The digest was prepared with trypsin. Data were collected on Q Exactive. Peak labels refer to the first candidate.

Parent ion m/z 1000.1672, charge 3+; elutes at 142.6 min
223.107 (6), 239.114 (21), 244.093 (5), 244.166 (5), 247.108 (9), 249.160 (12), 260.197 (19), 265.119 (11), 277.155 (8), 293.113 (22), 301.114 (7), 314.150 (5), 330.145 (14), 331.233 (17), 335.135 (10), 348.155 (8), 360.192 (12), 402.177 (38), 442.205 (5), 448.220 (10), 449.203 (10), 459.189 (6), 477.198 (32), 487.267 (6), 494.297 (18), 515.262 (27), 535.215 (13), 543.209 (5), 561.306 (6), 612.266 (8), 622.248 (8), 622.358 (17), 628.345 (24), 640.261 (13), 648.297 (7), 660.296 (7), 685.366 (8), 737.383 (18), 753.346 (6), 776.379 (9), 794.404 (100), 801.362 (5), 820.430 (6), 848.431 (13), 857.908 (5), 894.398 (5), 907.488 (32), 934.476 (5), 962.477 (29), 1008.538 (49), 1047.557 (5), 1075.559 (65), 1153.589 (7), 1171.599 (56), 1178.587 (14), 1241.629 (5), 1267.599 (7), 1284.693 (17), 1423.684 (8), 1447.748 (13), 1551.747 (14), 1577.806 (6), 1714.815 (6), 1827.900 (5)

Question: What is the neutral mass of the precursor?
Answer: Take the m/z, subtract 1.00728, multiply what remains by 3, and you get 2997.480 Da.

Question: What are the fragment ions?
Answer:
- 260.197: y2 +LK
- 331.233: y3 +A
- 494.297: y4 +Y
- 622.358: y5 +Q
- 737.383: y6 +D
- 794.404: y7 +G
- 907.488: y8 +L
- 1008.538: y9 +T
- 1171.599: y10 +Y
- 1284.693: y11 +L
- 1447.748: y12 +Y
- 239.114: b2 +TH
- 402.177: b3 +Y
- 515.262: b4 +I
- 628.345: b5 +I
- 685.366: b6 +G
- 848.431: b7 +Y
- 962.477: b8 +N
- 1075.559: b9 +L
- 1551.747: b13
- 776.379: b13^2
- 1714.815: b14 +Y
- 857.908: b14^2
- 1827.900: b15 +L
- 360.192: y6-18^2
- 1153.589: y10-18
- 1241.629: b11-18
- 487.267: a4
- 934.476: a8
- 1047.557: a9
- 244.093: DQ internal
- 247.108: YT-18 internal
- 249.160: YI-28 internal
- 265.119: YT internal
- 277.155: YI internal
- 293.113: YE internal
- 301.114: GDQ internal
- 330.145: PSY-18 internal
- 335.135: GYN internal
- 348.155: PSY internal
- 448.220: IGYN internal
- 477.198: PSYE internal
- 543.209: SYEY internal
- 640.261: PSYEY internal
- 753.346: PSYEYL internal

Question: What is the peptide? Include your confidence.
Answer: THYIIGYNLPSYEYLYTLGDQYALK
P(correct): 99%

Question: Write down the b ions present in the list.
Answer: b2, b3, b4, b5, b6, b7, b8, b9, b13, b14 and b15.

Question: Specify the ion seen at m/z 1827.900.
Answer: The identity of the m/z 1827.900 peak is b15: the first 15 residues (THYIIGYNLPSYEYL), charge 1+.